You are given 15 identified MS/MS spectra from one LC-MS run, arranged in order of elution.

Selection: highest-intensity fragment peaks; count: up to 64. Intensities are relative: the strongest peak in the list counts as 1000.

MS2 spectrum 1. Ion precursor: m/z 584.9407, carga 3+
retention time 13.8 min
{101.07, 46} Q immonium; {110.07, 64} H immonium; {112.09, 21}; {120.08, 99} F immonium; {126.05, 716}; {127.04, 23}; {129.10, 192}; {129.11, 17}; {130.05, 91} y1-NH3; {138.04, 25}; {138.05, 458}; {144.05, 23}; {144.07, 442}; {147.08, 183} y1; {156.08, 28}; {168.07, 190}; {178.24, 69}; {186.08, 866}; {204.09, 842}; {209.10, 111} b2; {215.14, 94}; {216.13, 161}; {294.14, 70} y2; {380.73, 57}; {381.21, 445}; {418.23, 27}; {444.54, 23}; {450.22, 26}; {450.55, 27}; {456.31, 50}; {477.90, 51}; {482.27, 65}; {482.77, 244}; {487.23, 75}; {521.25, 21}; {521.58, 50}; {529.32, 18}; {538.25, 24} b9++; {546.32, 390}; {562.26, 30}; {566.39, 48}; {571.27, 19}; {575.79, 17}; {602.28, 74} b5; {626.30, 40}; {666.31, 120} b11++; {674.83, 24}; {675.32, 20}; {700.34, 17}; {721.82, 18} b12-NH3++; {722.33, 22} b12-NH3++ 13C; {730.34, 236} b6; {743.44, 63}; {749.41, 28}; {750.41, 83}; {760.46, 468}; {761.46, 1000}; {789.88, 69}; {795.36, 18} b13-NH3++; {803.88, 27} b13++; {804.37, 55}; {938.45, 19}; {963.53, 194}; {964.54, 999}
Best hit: AHHQQQAHHQQQFQ
Confidence: probable

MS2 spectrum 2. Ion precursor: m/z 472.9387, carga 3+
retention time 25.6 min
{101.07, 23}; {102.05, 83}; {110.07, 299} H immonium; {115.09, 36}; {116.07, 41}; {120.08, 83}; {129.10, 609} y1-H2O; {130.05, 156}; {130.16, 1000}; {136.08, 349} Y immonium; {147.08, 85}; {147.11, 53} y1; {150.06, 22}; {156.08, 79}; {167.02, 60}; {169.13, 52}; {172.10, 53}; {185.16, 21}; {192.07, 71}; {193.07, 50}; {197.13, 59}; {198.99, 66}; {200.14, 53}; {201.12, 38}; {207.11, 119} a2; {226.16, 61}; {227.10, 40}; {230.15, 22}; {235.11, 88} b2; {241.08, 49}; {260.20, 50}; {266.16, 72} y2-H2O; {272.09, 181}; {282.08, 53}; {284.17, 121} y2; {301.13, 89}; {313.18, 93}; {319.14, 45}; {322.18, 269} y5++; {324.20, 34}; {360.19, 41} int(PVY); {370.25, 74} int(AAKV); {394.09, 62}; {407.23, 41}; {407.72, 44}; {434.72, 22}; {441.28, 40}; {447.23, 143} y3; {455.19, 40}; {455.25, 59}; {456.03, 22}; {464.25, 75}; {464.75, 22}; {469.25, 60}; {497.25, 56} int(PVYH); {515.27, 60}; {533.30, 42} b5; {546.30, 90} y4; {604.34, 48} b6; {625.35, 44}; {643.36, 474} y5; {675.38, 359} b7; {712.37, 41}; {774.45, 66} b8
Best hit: YAAKVAAVPVYHK
Confidence: secure

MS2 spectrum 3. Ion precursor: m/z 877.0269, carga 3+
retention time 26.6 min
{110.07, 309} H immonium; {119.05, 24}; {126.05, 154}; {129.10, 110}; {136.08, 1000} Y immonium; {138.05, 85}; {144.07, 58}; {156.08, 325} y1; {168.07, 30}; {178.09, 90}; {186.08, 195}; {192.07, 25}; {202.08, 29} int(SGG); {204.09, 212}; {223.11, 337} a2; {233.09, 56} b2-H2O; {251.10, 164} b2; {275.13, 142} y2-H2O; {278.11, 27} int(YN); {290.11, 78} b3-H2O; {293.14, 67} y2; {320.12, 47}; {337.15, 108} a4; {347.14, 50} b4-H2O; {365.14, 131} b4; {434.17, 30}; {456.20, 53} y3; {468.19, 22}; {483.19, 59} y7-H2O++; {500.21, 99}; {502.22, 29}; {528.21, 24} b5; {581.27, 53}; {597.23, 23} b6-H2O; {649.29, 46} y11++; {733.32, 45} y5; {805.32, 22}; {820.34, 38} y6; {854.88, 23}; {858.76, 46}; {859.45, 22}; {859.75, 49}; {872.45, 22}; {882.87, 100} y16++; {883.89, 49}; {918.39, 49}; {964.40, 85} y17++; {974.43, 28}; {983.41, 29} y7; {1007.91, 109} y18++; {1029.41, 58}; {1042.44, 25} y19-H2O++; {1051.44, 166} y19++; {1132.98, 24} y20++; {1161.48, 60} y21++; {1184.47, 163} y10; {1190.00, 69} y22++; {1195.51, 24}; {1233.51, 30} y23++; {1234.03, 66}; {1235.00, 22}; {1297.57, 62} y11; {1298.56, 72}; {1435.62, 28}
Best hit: YSGGYSSYGGSEHLGGSYSYNYHH
Confidence: secure

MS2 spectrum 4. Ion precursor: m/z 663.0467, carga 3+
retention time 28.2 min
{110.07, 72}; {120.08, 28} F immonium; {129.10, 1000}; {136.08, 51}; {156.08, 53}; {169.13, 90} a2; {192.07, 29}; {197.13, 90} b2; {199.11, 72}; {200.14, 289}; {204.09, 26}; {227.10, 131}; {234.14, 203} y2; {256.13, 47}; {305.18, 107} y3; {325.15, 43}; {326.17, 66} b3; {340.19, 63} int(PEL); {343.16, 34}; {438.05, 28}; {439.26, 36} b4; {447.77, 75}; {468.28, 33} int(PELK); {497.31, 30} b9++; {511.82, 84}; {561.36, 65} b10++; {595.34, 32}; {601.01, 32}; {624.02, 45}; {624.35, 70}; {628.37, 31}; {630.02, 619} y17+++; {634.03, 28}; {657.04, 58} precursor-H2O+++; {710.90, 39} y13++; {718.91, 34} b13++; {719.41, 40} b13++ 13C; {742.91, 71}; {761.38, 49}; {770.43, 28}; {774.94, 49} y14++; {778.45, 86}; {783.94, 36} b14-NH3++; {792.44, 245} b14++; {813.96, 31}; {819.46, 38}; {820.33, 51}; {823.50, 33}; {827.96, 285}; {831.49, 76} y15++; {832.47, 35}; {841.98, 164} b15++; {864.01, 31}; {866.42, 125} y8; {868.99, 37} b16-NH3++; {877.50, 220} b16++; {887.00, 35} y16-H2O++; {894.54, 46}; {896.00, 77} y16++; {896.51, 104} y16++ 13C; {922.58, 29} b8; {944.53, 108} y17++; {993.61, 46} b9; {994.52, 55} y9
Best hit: VPELKKNIAKGEEFVAKS
Confidence: secure

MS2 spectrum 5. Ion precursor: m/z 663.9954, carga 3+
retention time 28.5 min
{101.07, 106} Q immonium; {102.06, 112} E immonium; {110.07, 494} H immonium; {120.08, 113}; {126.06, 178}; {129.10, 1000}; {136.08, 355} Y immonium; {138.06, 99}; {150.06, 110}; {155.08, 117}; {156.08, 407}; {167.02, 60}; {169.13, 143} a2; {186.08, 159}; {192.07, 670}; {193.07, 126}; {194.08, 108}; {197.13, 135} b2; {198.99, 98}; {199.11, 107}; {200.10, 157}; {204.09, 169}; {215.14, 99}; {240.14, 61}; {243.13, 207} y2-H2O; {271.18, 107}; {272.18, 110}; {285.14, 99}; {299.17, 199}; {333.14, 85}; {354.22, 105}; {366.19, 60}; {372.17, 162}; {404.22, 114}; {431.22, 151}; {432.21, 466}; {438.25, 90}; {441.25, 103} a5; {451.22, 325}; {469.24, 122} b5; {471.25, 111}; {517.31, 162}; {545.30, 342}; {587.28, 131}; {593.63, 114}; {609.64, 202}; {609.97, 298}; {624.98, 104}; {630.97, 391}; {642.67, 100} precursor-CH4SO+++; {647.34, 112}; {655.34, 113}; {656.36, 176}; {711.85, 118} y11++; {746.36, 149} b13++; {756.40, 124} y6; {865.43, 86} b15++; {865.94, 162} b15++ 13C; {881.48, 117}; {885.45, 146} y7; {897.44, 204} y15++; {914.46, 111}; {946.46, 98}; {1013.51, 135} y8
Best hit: VPGSQVYM[+15.9949]VQETRTHEI
Confidence: secure

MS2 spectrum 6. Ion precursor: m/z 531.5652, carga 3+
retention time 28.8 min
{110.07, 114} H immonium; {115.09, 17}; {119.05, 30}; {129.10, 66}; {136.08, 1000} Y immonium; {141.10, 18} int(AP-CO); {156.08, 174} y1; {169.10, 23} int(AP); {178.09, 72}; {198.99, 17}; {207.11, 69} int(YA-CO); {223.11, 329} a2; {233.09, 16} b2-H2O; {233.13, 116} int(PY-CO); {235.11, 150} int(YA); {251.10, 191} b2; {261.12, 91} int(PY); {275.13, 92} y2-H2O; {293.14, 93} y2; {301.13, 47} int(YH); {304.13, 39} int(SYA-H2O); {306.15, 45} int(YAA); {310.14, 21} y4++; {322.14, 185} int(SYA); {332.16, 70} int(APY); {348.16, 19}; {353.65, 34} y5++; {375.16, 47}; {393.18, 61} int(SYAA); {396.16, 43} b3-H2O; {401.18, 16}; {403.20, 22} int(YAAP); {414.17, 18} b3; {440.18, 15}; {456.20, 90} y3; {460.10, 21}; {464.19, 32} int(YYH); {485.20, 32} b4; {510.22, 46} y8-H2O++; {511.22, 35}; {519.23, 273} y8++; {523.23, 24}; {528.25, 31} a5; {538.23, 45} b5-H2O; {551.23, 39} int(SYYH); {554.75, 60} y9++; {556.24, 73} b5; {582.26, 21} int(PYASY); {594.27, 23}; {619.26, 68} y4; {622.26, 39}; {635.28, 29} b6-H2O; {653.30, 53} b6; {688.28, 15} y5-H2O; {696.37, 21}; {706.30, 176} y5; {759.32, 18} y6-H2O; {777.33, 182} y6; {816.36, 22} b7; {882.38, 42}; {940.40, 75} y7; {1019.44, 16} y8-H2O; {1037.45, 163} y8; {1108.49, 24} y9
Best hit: YSYAAPYASYYHH
Confidence: secure

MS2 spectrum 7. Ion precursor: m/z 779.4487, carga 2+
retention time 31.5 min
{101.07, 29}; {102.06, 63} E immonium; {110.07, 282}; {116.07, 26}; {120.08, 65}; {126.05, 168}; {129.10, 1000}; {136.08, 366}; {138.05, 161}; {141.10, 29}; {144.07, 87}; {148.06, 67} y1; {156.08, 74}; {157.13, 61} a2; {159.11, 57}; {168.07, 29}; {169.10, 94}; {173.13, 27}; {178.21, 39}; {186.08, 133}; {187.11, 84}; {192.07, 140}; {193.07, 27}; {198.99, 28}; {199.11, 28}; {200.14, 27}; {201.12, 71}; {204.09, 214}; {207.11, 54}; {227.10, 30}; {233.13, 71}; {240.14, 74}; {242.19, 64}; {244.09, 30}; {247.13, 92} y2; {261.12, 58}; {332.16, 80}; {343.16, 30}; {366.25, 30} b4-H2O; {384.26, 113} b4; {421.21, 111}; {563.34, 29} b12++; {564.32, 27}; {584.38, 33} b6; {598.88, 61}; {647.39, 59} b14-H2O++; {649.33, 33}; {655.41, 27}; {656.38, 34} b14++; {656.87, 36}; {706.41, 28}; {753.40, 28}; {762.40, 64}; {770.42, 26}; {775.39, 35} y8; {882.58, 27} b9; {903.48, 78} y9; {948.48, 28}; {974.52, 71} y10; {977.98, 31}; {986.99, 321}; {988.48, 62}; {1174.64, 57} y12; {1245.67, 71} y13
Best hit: ALKASLAKVGGEVSVE
Confidence: secure

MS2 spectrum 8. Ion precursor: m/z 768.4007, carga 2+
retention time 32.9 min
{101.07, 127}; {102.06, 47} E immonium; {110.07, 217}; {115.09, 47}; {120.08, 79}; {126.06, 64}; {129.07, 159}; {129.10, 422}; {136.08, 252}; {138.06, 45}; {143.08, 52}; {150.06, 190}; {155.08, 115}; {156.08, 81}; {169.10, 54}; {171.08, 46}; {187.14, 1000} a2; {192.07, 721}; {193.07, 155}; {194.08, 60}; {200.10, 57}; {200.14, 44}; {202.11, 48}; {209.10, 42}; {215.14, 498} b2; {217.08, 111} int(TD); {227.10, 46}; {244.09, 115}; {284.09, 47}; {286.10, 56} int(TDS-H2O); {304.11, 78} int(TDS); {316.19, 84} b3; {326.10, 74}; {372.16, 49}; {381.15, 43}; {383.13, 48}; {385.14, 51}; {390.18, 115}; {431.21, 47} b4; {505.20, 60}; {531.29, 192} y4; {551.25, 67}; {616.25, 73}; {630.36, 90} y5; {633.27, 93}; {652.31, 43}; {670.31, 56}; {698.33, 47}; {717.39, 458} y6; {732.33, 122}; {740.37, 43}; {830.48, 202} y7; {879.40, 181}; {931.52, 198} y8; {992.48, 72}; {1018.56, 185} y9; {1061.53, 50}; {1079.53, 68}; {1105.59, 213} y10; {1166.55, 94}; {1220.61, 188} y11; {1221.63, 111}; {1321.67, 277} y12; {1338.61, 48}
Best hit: TLTDSSTISVRNIE
Confidence: secure

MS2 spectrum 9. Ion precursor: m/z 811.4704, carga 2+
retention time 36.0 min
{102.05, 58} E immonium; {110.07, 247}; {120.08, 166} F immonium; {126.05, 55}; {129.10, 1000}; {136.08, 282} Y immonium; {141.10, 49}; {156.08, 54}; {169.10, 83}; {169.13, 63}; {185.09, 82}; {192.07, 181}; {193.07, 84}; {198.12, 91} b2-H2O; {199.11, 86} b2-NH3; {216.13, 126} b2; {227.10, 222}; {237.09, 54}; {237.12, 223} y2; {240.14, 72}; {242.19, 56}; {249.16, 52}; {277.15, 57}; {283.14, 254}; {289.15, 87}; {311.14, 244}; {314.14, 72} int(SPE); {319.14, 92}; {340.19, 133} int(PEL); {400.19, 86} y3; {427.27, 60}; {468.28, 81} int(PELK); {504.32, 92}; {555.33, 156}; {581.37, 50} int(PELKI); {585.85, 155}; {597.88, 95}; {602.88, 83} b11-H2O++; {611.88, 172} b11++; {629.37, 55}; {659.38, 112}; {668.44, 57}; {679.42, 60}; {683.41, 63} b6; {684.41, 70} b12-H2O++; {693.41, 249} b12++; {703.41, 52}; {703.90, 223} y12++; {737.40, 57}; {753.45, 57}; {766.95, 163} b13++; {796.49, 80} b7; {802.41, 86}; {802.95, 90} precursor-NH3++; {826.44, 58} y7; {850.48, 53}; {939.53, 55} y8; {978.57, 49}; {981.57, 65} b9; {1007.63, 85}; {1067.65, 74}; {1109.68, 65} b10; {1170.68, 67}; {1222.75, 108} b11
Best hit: KSPELKIANKIYFA
Confidence: secure

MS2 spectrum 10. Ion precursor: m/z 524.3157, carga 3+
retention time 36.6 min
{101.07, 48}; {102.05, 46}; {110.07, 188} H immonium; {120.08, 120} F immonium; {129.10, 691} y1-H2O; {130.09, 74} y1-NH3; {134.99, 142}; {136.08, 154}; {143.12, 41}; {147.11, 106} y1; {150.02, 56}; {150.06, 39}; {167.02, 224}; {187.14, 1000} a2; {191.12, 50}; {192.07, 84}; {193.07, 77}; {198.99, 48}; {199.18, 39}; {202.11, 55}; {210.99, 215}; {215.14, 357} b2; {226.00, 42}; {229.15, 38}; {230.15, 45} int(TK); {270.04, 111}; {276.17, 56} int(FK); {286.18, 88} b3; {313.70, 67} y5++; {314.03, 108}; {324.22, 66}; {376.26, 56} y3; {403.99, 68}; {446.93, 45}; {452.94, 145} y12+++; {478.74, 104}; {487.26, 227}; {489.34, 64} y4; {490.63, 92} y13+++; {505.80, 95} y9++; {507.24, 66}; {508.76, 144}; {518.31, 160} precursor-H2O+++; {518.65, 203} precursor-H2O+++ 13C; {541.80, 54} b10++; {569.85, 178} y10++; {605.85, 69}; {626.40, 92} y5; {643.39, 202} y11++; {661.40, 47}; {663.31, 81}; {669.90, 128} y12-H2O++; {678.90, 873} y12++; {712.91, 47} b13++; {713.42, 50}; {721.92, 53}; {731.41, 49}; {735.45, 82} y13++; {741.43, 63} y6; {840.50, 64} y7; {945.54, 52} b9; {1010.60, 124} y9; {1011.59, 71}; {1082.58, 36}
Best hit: TLAFKGLVDHLTKK
Confidence: secure

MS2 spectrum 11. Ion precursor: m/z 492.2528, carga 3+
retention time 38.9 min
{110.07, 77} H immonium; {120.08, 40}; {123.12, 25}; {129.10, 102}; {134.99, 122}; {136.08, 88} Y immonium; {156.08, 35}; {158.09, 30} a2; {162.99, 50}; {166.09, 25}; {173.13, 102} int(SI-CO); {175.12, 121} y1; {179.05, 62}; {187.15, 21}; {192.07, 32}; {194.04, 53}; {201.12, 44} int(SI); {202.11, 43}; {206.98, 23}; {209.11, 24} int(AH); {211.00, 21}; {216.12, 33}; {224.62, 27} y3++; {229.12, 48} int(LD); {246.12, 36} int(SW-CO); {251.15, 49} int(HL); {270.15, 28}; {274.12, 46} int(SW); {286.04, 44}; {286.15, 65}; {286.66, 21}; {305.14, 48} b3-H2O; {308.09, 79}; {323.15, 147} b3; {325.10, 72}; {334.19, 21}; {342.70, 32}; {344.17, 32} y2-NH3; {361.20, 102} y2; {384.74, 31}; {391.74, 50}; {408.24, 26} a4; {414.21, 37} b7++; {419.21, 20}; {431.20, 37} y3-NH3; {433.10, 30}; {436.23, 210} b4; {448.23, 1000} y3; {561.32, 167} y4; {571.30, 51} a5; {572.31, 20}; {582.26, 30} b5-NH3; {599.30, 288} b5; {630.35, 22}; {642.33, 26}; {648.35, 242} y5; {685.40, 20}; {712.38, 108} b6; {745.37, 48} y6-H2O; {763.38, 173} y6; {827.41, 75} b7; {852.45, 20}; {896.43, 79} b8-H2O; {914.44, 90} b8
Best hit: NAHLYLDSISWR
Confidence: secure

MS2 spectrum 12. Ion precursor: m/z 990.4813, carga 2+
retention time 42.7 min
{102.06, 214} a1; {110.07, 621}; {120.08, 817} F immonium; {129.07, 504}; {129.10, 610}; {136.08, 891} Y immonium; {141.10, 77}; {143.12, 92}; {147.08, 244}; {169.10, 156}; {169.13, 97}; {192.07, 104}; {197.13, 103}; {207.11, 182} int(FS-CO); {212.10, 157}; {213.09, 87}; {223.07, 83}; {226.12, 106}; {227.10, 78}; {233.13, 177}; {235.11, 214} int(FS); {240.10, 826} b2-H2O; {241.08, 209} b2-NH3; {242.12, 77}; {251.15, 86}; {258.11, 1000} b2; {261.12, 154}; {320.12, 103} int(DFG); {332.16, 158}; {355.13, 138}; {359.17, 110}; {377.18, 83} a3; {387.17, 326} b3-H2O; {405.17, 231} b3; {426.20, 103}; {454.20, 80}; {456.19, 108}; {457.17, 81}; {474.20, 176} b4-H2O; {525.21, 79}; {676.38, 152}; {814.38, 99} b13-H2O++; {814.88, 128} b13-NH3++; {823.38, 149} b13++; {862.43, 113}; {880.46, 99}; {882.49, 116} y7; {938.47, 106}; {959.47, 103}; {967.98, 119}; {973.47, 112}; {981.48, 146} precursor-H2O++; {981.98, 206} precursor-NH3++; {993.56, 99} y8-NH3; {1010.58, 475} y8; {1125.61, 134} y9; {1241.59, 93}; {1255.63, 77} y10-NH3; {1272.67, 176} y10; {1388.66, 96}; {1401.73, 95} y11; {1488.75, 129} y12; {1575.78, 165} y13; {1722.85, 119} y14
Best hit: EQFSSEFDKRLYDFGI-[-0.9840]
Confidence: secure

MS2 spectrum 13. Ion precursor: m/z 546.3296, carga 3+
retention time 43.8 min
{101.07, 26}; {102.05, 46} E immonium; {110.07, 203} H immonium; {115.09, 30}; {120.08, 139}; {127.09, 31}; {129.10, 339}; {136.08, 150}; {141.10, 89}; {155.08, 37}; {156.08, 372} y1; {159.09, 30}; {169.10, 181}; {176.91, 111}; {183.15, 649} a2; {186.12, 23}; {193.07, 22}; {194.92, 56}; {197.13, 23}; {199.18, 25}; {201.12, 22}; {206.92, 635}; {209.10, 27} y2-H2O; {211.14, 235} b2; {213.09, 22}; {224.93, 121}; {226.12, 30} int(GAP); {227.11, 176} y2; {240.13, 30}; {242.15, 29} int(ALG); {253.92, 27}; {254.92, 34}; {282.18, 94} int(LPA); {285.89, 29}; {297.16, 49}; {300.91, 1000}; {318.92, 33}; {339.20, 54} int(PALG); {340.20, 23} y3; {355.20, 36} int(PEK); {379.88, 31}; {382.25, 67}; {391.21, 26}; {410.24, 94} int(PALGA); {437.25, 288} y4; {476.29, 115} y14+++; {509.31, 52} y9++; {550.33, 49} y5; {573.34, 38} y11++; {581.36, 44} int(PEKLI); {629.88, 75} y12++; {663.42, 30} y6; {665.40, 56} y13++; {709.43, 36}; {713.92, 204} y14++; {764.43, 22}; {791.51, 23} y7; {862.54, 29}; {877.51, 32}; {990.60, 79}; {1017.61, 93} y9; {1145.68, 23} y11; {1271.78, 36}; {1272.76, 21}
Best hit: PLPALGAPEKLIPIAH
Confidence: secure

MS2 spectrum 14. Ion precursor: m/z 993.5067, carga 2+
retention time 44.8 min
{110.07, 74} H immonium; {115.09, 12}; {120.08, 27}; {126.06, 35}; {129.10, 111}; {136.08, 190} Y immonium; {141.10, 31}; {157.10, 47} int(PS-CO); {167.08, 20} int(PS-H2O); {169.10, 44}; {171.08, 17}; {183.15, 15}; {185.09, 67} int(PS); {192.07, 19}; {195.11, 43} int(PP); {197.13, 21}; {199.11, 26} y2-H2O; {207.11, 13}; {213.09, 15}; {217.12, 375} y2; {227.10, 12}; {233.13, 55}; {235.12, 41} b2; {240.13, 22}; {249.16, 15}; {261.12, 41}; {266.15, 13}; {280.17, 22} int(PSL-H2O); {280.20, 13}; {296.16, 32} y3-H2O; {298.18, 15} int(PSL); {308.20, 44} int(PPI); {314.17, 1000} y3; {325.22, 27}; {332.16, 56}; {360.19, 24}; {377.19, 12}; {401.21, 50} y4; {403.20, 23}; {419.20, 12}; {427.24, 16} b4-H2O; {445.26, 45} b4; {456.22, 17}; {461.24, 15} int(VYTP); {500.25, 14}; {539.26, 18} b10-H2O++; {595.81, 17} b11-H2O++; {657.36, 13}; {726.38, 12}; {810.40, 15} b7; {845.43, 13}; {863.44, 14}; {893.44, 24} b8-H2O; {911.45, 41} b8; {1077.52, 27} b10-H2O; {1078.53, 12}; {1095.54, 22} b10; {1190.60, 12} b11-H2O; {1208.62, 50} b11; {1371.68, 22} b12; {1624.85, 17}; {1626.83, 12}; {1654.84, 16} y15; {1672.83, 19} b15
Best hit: HPPICVYTPSLYLTSPPT
Confidence: secure

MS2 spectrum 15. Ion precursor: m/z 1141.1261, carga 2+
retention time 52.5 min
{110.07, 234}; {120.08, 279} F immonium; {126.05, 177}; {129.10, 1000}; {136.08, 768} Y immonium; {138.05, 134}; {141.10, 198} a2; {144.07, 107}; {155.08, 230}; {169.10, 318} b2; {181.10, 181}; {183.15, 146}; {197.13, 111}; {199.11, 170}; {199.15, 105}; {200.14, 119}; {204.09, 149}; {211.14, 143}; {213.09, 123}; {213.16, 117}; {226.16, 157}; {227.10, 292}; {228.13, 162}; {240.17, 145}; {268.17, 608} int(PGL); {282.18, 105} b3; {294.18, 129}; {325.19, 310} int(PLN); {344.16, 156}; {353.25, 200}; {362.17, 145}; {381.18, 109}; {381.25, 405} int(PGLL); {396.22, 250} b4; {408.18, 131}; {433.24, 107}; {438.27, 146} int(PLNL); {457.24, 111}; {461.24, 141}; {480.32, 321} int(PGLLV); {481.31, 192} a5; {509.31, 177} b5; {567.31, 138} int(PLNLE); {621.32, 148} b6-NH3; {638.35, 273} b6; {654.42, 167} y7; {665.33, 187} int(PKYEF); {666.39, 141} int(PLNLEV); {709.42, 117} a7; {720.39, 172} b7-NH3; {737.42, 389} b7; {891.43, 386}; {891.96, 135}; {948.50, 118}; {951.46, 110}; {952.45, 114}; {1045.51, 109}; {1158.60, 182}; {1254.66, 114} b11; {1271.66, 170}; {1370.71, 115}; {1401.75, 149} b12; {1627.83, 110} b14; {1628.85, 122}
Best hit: APLNLEVPKYEFPEPGLLVVG
Confidence: probable

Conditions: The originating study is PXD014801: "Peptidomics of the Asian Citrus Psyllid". The analysed material came from Diaphorina citri. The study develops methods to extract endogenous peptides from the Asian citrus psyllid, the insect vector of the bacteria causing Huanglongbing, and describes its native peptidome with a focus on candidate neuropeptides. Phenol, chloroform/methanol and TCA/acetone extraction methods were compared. Peptides analyzed as is, no protease digest. For these measurements the instrument was Orbitrap Fusion Lumos.